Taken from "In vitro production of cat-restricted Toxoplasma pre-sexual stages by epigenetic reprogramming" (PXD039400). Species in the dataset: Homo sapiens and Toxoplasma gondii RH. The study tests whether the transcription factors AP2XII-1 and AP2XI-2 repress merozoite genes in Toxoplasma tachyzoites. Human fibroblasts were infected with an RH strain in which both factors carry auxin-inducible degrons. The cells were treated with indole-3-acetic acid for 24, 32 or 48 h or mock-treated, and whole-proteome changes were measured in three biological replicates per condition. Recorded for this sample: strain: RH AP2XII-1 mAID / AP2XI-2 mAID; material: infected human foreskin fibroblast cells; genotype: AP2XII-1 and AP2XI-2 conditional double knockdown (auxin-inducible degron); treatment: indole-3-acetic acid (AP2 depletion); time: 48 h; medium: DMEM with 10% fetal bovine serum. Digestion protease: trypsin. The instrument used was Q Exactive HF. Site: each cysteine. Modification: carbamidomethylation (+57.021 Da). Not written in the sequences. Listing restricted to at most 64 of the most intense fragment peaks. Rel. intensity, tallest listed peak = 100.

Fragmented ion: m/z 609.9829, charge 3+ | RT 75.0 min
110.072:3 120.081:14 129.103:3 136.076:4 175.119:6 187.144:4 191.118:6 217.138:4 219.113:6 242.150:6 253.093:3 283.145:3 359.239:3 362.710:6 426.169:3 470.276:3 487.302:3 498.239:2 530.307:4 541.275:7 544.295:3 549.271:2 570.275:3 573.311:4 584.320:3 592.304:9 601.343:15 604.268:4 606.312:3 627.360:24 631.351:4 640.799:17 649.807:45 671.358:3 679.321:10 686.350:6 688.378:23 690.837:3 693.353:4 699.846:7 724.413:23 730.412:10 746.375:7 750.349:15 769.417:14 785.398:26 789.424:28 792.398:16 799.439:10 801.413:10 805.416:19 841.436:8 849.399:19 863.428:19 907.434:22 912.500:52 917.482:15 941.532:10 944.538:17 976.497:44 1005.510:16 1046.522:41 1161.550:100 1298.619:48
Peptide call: FALVVHDEQTSNQALR - very high
Modifications: none; Calculated mass: 1826.9275 Da; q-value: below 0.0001; Observed mass: 1826.927 Da; Order not fixed by the main ion series: F1-A2, L3-V5, A14-L15
Fragment annotation: 1161.55 (y10); 1298.62 (y11); 649.81 (y11++); 1046.52 (y9); 789.42 (y7); 688.38 (y6); 805.42 (y14++); 640.80 (y11-H2O++); 601.34 (y5); 917.48 (y8); 120.08 (immonium F); 191.12 (a2); 219.11 (b2); 175.12 (y1); 487.30 (y4); 690.84 (y12-NH3++); 584.32 (y5-NH3); 110.07 (immonium H); 470.28 (y4-NH3); 253.09 (internal HD); 359.24 (y3)